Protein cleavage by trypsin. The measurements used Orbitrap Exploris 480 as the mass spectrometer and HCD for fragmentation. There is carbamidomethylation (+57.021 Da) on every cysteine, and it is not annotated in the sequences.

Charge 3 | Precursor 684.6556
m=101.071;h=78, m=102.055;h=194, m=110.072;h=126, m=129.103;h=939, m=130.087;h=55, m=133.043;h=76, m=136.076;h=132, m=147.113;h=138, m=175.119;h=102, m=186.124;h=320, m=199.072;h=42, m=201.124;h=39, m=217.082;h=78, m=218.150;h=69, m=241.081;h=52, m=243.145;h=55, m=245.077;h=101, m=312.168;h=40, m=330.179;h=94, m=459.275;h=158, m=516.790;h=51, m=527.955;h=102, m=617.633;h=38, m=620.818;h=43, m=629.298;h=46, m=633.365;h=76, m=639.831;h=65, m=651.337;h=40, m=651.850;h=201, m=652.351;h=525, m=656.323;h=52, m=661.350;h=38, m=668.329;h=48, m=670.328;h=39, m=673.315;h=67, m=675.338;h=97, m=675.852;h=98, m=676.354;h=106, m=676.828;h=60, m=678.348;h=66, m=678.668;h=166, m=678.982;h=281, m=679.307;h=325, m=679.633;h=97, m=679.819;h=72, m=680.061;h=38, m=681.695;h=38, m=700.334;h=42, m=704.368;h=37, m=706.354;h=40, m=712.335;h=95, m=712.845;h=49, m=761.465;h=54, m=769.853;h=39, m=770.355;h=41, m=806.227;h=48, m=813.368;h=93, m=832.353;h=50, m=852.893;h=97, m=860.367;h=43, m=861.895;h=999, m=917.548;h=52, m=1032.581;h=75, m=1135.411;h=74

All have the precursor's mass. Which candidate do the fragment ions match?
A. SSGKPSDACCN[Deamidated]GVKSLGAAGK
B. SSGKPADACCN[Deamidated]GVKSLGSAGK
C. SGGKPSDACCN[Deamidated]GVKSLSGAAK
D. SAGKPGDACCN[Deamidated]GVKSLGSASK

SGGKPSDACCN[Deamidated]GVKSLSGAAK, option C.

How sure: 99%
Peak annotations: [(129.103, "y1-H2O"), (130.087, "y1-NH3"), (133.043, "C(cam) immonium"), (147.113, "y1"), (201.124, "y2-NH3"), (218.150, "y2"), (243.145, "internal GGK"), (312.168, "b4-H2O"), (330.179, "b4"), (459.275, "y10^2"), (516.790, "y11^2"), (617.633, "y18^3"), (629.298, "b7"), (633.365, "y7"), (676.828, "y13^2"), (678.982, "precursor-NH3^3"), (700.334, "b8"), (712.335, "y14^2"), (761.465, "y8"), (769.853, "y15^2"), (770.355, "y15^2 iso1"), (813.368, "y16^2"), (852.893, "y17-H2O^2"), (860.367, "b9"), (861.895, "y17^2"), (917.548, "y10"), (1032.581, "y11"), (1135.411, "b11")]